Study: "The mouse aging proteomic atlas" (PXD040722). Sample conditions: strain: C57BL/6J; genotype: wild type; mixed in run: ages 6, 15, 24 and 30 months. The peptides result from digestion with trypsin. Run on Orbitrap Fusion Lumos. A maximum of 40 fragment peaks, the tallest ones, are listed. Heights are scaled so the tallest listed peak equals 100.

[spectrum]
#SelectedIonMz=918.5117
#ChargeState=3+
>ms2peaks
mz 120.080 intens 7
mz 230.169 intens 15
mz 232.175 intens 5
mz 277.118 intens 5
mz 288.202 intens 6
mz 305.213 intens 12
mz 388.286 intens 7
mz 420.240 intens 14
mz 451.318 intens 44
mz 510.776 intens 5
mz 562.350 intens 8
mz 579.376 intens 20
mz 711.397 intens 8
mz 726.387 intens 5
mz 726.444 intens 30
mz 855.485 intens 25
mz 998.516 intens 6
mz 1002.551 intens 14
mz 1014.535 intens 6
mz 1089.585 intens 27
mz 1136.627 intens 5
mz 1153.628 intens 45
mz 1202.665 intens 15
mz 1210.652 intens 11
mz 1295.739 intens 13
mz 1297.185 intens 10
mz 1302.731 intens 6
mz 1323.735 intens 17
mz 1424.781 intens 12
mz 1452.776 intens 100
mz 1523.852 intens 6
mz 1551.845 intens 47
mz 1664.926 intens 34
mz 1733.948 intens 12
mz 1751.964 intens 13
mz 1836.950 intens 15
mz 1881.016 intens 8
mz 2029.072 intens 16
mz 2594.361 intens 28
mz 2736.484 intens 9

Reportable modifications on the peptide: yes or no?
Yes, this peptide has a TMTpro tag on the N-terminus, a TMTpro tag on K2 and a TMTpro tag on K16.

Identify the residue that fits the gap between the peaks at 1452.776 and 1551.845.
It works out to 99.069, which fits valine (V) (residue mass 99.068).

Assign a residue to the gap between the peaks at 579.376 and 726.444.
The spacing of 147.068 matches phenylalanine (F), whose residue mass is 147.068.

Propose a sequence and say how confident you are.
[TMTpro]-DK[TMTpro]GEDGLEVLSFEFQK[TMTpro]
Estimated confidence: near certain, 99%

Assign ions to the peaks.
Imm-F 120.08 | int FE 277.12 | intact tag 305.21 | b1 420.24 | y1 451.32 | y2-NH3 562.35 | y2 579.38 | y3 726.44 | y4 855.49 | y5 1002.55 | b13++ 1014.54 | y6 1089.59 | b5 1153.63 | y7 1202.67 | b6 1210.65 | a7 1295.74 | b7 1323.74 | a8 1424.78 | b8 1452.78 | a9 1523.85 | b9 1551.85 | b10 1664.93 | b11-H2O 1733.95 | b11 1751.96 | b12-H2O 1881.02

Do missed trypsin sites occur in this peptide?
Missed cleavages: 1; C-terminal to K2.

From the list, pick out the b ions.
b1, b5, b6, b7, b8, b9, b10, b11 and b13.

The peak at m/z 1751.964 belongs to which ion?
The identity of the m/z 1751.964 peak is b11: the first 11 residues (DKGEDGLEVLS), charge 1+.

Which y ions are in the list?
y1, y2, y3, y4, y5, y6 and y7.